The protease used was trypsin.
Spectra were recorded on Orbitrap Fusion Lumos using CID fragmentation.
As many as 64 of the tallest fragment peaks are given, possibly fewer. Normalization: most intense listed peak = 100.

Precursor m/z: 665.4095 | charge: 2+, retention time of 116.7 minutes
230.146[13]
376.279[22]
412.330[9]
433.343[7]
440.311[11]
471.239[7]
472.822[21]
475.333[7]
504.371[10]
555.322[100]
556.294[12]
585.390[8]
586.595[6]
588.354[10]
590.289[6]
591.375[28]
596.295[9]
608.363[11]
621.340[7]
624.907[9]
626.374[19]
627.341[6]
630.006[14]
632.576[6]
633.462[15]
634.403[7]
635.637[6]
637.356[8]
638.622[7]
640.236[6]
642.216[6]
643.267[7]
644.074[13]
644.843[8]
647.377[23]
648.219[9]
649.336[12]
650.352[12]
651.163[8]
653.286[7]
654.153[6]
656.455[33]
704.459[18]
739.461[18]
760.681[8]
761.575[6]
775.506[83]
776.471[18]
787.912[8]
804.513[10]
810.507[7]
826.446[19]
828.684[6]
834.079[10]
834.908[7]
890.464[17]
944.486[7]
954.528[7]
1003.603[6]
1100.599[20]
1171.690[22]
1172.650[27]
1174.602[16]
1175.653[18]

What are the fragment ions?
376.279 = y1, 591.375 = y3, 704.459 = y4, 775.506 = y5, 1003.603 = y7, 440.311 = b2, 626.374 = b4, 739.461 = b5, 608.363 = b4-H2O

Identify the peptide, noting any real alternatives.
1. [TMT6plex]-PLDAISQK[TMT6plex] | secure, 99%

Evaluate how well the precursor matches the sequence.
Against the calculated m/z of 665.4107, the error is -1.9 ppm.

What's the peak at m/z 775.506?
That peak, m/z 775.506, is y5: the last 5 residues (AISQK), charge 1+.

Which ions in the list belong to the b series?
b2, b4 and b5.